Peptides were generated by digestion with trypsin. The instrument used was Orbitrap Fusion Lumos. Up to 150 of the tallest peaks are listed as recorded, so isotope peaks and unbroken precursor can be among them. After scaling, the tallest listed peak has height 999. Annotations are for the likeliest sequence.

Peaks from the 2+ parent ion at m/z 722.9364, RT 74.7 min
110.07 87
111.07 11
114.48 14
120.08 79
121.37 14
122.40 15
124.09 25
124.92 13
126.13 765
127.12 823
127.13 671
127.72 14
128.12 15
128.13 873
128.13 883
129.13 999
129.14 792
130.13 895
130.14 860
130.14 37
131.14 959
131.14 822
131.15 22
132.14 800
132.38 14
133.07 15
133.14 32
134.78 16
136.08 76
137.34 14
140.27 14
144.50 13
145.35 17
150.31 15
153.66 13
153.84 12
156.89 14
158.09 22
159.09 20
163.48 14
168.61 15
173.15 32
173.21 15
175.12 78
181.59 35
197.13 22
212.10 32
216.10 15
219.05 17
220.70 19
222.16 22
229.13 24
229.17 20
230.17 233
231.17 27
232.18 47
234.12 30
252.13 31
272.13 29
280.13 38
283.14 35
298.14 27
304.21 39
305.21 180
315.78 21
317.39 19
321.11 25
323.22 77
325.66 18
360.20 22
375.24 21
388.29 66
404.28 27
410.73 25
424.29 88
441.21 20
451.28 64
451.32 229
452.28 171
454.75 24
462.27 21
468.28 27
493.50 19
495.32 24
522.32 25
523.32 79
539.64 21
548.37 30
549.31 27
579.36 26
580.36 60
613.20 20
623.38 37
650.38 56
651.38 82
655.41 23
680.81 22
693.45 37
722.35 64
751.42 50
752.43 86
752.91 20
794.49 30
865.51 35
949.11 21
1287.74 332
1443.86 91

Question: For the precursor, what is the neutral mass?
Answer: 1443.858 Da, which is the difference m/z − 1.00728 multiplied by 2.

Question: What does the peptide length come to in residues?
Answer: Length: 7 residues.

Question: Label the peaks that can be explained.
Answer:
451.32: y1
580.36: y2
693.45: y3
794.49: y4
452.28: b1
523.32: b2
651.38: b3
752.43: b4
865.51: b5
424.29: a1
495.32: a2
623.38: a3
120.08: Imm-F
305.21: whole tag
126.13: reporter
127.12: reporter
127.13: reporter
128.12: reporter
128.13: reporter
128.13: reporter
129.13: reporter
129.14: reporter
130.13: reporter
130.14: reporter
130.14: reporter
131.14: reporter
131.14: reporter
131.15: reporter
132.14: reporter
133.14: reporter

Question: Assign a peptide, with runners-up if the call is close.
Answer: (tmtpro)-FAQTLEK(tmtpro)
Estimated confidence: firm, 99%

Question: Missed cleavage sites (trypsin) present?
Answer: No missed cleavages.